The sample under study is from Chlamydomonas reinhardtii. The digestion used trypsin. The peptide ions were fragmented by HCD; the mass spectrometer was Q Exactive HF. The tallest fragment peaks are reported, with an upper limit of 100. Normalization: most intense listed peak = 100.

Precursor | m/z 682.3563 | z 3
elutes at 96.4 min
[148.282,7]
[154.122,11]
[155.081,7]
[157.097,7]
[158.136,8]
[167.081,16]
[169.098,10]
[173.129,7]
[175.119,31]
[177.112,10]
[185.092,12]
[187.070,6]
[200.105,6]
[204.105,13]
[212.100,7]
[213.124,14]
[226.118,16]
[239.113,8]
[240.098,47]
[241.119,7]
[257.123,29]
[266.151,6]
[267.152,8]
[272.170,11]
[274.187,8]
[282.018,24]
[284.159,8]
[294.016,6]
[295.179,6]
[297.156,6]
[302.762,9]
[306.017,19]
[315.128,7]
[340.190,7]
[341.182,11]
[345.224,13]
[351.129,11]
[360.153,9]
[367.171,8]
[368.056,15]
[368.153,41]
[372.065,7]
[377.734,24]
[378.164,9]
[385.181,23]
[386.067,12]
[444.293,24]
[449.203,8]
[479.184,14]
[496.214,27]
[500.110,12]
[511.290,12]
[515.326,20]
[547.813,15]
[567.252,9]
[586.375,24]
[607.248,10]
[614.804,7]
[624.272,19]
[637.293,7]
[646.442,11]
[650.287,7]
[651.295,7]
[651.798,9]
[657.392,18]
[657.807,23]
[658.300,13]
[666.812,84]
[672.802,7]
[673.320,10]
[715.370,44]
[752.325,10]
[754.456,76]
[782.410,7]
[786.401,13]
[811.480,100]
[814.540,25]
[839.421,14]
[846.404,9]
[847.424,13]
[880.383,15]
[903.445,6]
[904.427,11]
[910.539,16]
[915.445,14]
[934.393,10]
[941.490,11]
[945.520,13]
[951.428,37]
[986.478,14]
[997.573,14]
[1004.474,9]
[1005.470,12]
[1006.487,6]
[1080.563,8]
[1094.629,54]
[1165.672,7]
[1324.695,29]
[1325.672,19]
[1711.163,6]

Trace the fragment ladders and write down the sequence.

The precursor, m/z 682.3563 with charge state 3+, has neutral mass 2044.047 Da.

y ladder (C-terminus first), start = water + proton (19.018):
y1 175.119: +156.101 = R
y2 274.187: +99.068 = V
y4 444.293: +170.106 = a gap that fits A + V, or G + L/I (order open)
y5 515.326: +71.033 = A
y6 586.375: +71.049 = A
y7 657.392: +71.017 = A
y8 754.456: +97.064 = P
y9 811.480: +57.024 = G
y10 910.539: +99.059 = V
y11 997.573: +87.034 = S
y12 1094.629: +97.056 = P
y13 1165.672: +71.043 = A
Between the last y ion and the whole peptide (MH+): 879.38 = a gap, not read here

b ions in order from the N-terminus, measured from a proton (1.007):
b ion 240.098: +239.091 = a gap, not read here
b ion 368.153: +128.055 = Q
b ion 496.214: +128.061 = Q
b ion 624.272: +128.058 = Q
b ion 752.325: +128.053 = Q
b ion 880.383: +128.058 = Q
b ion 951.428: +71.045 = A

These steps get as far as [239.091 Da]QQQQQAPSVGPAAA[170.106 Da]VR, leaving the gaps open.

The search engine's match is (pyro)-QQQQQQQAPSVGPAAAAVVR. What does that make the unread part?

Gap 239.091 -> (pyro)-QQ (239.091)
Gap 170.106 -> AV (170.106)
Total: 2044.045 Da calculated, 2044.047 Da from the precursor.

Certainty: high, 98%
Interpreted peaks:
175.119	y1
274.187	y2
444.293	y4
515.326	y5
586.375	y6
657.392	y7
754.456	y8
377.734	y8++
811.480	y9
910.539	y10
997.573	y11
1094.629	y12
547.813	y12++
1165.672	y13
240.098	b2
368.153	b3
496.214	b4
624.272	b5
752.325	b6
880.383	b7
951.428	b8
351.129	b3-NH3
479.184	b4-NH3
607.248	b5-NH3
934.393	b8-NH3
212.100	a2
155.081	internal-GP
157.097	internal-VG
167.081	internal-PS-H2O
169.098	internal-AP
185.092	internal-PS
226.118	internal-GPA
257.123	internal-QQ
266.151	internal-PSV-H2O
284.159	internal-PSV
297.156	internal-QAP
341.182	internal-PSVG
385.181	internal-QQQ